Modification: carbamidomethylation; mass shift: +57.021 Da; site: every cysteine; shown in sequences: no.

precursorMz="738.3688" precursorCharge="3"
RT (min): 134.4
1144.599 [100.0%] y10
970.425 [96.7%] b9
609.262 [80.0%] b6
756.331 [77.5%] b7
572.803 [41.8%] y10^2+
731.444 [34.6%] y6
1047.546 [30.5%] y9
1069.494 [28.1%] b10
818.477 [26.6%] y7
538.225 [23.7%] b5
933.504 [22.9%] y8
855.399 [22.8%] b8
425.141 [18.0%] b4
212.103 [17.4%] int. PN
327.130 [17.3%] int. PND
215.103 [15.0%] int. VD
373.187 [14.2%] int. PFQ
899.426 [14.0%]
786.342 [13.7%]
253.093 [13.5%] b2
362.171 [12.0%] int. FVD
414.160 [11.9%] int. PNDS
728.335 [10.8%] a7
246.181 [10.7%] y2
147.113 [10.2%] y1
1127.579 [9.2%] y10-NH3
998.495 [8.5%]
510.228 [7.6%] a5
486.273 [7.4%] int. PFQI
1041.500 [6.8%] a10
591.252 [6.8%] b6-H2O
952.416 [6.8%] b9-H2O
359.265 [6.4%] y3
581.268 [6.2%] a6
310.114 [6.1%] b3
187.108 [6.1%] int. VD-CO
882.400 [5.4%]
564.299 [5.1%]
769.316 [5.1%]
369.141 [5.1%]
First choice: DHGDLAFVDVPNDSPFQIVK (0.99)
Mods: none; Molecular formula: C100H149N25O32; Precursor error: +2.0 ppm; Share of listed intensity explained: 93%; Bond coverage: 16 of 19; Protein match: Arginase-1 (Arg1, P07824); Species: Rattus norvegicus; Residues whose order the peaks leave open: D1-H2, P15-Q17

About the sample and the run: Species of origin: Rattus norvegicus. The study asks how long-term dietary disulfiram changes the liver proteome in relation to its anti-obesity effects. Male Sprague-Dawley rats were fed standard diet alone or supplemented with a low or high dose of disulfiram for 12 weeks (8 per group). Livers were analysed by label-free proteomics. Recorded for this sample: strain: Sprague-Dawley; material: liver; treatment: none (standard diet alone); dose: 0 mg/kg body weight; medium: standard diet; time: 12 weeks. The protease used was trypsin. How were the spectra acquired? On Q Exactive, using HCD.